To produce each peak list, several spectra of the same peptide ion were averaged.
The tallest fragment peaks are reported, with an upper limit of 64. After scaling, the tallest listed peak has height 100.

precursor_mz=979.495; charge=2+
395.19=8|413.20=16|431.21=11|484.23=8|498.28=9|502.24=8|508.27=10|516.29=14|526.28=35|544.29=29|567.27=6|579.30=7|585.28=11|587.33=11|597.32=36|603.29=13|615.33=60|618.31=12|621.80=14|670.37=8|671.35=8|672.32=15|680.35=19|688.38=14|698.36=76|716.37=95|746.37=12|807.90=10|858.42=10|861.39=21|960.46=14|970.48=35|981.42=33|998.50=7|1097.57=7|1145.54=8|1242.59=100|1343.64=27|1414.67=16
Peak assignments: 1242.59 [y11] | 716.37 [b7] | 698.36 [b7-H2O] | 615.33 [b6] | 597.32 [b6-H2O] | 526.28 [b5-H2O] | 970.48 [precursor-H2O^2] | 544.29 [b5] | 1343.64 [y12] | 861.39 [y7] | 1414.67 [y13] | 413.20 [b4-H2O] | 672.32 [y12^2] | 516.29 [a5] | 621.80 [y11^2] | 960.46 [y8] | 688.38 [a7] | 618.31 [y5] | 746.37 [y6] | 431.21 [b4] | 587.33 [a6] | 807.90 [y15^2] | 858.42 [y16^2] | 1145.54 [y10] | 1097.57 [b11] | 998.50 [b10]
Rank 1: ELTSLATPGQVDQSQLDR - 99%
Molecular formula: C81H136N24O32
Theoretical neutral mass: 1956.9752 Da
Bonds covered: 11 of 17
Order not fixed by the main ion series: E1-L2, G9-Q10, S14-R18

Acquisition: The specimen is from Zea mays. The method of fragmentation was CID.